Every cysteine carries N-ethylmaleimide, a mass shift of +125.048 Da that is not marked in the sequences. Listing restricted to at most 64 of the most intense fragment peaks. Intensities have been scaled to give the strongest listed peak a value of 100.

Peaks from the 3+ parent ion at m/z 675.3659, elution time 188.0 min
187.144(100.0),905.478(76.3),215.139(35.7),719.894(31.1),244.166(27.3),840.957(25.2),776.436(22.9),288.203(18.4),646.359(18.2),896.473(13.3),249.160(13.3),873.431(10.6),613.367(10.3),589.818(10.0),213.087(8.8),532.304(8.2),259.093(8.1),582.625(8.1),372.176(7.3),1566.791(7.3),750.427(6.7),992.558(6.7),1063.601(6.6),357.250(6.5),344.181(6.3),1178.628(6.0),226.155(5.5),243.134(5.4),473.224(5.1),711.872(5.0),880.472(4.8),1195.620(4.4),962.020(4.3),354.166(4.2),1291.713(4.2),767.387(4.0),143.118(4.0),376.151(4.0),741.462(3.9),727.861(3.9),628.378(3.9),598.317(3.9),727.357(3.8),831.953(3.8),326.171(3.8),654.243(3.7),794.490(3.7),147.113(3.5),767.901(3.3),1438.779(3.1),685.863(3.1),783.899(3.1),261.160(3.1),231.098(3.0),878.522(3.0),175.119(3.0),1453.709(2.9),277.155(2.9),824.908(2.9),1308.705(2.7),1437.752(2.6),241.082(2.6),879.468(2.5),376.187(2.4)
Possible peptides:
- TLEELFLDANHIRDLPK	0.99
Calculated mass: 2023.0738 Da
Precursor mass error: +1.0 ppm
Bonds covered: 15 of 16
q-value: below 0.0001
Observed mass: 2023.076 Da
Residues whose order the peaks leave open: R13-D14
Ions assigned: [(147.113, "y(1)"), (244.166, "y(2)"), (357.250, "y(3)"), (628.378, "y(5)"), (741.462, "y(6)"), (878.522, "y(7)"), (992.558, "y(8)"), (1063.601, "y(9)"), (532.304, "y(9)^2"), (1178.628, "y(10)"), (589.818, "y(10)^2"), (1291.713, "y(11)"), (646.359, "y(11)^2"), (1438.779, "y(12)"), (719.894, "y(12)^2"), (776.436, "y(13)^2"), (840.957, "y(14)^2"), (905.478, "y(15)^2"), (962.020, "y(16)^2"), (215.139, "b(2)"), (344.181, "b(3)"), (473.224, "b(4)"), (226.155, "y(2)-H2O"), (831.953, "y(14)-H2O^2"), (896.473, "y(15)-H2O^2"), (326.171, "b(3)-H2O"), (767.901, "b(13)-H2O^2"), (187.144, "a(2)"), (231.098, "EE-CO internal"), (241.082, "EE-H2O internal"), (243.134, "LE internal"), (259.093, "EE internal"), (261.160, "LF internal"), (354.166, "LEE-H2O internal"), (372.176, "LEE internal"), (376.187, "FLD internal")]

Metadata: Species: Drosophila melanogaster. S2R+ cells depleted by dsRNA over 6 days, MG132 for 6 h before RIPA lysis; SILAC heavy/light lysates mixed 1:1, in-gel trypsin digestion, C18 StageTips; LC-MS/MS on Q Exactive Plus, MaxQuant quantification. Sample conditions: strain: S2R+; material: cells; genotype: control knockdown (lacZ dsRNA). The proteins had been digested by trypsin. MS/MS on Q Exactive Plus, fragmentation by HCD.